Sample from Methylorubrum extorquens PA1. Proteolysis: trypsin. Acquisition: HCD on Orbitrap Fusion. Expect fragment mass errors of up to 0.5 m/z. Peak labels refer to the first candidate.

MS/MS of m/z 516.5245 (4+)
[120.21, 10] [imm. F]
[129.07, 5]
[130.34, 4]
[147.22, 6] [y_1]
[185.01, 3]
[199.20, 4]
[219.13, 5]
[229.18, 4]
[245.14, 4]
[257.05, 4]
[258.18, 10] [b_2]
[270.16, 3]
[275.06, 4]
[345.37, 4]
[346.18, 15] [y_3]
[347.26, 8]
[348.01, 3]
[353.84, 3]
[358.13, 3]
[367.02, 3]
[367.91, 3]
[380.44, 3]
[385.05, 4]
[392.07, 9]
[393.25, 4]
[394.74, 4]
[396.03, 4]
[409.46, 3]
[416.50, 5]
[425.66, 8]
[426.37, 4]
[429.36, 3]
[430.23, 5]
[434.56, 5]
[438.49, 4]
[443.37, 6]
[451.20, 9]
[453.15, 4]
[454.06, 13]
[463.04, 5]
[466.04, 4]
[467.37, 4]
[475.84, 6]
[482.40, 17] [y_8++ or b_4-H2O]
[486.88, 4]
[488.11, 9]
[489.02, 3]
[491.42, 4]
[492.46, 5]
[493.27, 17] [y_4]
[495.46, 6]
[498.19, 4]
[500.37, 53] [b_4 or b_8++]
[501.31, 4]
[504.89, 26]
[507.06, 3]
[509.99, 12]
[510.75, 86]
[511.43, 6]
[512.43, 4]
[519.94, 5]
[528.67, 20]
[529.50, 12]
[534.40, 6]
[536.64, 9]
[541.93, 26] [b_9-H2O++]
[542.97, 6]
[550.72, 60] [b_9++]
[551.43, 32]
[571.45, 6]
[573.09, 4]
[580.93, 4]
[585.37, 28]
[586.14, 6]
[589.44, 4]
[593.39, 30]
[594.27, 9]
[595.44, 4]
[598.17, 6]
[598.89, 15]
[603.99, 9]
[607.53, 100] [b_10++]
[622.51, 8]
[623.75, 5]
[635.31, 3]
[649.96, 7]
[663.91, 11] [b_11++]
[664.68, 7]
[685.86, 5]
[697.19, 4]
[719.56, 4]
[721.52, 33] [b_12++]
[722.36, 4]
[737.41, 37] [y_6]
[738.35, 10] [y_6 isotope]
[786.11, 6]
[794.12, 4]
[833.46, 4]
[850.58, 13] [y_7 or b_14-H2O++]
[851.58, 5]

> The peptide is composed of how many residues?
Residue count: 17.

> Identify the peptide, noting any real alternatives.
* RTELREVDTLLDEFAQK (99%)

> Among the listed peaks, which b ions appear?
b2, b9, b10, b11 and b12.